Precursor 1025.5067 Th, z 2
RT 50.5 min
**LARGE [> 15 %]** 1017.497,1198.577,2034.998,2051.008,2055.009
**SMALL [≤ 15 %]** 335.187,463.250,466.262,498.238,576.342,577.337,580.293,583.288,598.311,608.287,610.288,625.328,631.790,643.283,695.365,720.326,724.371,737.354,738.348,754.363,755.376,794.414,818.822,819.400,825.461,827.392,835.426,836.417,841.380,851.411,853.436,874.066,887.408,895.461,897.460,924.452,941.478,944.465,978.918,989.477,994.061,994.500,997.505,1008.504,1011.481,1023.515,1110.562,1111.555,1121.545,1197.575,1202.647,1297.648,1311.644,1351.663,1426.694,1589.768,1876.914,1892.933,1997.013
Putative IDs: {"S(-h2o)AELNKEVSTNTAM(ox)IQTSK": "30%", "SAE(-h2o)LNKEVSTNTAM(ox)IQTSK": "25%"}
Localization is not certain.
Observed mass: 2048.999 Da
Peak assignments (first sequence): y3 335.187, y4 463.250, y5 576.342, y7 794.414, y8 895.461, y10 1110.562, y11 1197.575, b6 625.328, b7 754.363, b8 853.436, y17-NH3 1892.933, b7-NH3 737.354, b8-H2O 835.426, b8-NH3 836.417, b10-H2O 1023.515

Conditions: The analysed material came from Homo sapiens. Experimental condition: material: esophageal biopsy. Digestion enzyme: trypsin. MS/MS acquired on timsTOF Pro 2.